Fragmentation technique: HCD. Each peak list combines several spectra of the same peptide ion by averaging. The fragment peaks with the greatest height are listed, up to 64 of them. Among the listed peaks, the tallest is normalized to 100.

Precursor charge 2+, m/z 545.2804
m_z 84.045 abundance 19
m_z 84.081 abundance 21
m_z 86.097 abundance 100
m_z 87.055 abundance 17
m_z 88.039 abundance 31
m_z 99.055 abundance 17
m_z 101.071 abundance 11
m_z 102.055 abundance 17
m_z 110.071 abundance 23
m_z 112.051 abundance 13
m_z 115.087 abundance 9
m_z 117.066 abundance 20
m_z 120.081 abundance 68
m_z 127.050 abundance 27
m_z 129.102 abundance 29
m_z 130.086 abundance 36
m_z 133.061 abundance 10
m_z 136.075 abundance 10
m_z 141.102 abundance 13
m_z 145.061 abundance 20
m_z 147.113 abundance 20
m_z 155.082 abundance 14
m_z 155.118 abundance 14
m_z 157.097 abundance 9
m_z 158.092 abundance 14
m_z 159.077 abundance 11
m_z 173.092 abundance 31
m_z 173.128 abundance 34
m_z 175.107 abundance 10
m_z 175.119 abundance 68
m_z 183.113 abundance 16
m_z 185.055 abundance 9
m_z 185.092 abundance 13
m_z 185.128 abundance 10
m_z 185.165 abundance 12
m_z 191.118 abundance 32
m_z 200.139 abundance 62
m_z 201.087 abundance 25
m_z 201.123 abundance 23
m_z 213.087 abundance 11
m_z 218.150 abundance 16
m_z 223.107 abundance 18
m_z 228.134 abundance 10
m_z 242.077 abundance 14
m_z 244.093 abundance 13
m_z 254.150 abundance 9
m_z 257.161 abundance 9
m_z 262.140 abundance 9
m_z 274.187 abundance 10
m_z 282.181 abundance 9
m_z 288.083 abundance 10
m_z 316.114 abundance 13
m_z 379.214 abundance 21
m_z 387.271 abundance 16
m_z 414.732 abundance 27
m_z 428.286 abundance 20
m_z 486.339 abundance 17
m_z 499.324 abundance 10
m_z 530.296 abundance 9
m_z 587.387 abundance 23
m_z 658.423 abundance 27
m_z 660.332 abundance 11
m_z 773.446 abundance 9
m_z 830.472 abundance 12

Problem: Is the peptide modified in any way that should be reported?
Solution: Modifications to report: none.

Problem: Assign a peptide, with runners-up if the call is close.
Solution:
1) GSDGDATVLVR [0.99]

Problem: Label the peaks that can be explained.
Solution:
86.097 Imm-L/I
88.039 Imm-D
117.066 a2
127.050 b2-H2O
145.061 b2
158.092 y1-NH3
175.119 y1
242.077 b3-H2O
244.093 int GDA
257.161 y2-NH3
274.187 y2
288.083 int DGD
387.271 y3
486.339 y4
587.387 y5
658.423 y6
773.446 y7
830.472 y8

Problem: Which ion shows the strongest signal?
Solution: Identity of m/z 86.097: Imm-L/I - the immonium ion of leucine or isoleucine.

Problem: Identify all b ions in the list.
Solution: b2.